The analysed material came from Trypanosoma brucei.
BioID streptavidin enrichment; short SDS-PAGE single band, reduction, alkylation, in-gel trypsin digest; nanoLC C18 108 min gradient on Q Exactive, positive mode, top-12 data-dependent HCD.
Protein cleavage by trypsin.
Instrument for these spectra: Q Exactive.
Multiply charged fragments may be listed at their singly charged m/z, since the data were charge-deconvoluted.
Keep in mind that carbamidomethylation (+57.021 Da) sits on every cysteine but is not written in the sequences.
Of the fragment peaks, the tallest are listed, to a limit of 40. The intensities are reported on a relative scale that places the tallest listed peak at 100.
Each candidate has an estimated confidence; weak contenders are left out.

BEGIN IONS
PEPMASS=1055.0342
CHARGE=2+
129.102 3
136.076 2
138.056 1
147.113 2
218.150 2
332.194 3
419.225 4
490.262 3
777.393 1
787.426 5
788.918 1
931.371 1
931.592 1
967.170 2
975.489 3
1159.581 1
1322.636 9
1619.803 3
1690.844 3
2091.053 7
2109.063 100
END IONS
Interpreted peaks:
m/z 147.113: y1
m/z 218.150: y2
m/z 332.194: y3
m/z 419.225: y4
m/z 490.262: y5
m/z 787.426: y8
m/z 777.393: b7
m/z 975.489: b9
m/z 1159.581: b11
m/z 1322.636: b12
m/z 1619.803: b15
m/z 1690.844: b16
m/z 129.102: y1-H2O
m/z 2109.063: p
m/z 136.076: imm Y
Best hit: [Gln->pyro-Glu]-QPVPESRPTPSYPTVASNAK (probable, 90%)
Calculated monoisotopic mass: 2108.0538 Da
Matched intensity: 91%
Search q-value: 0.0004
Organism: Trypanosoma brucei
Order taken from the database: Q1-R7, P8-T9, P10-S11, P13-V15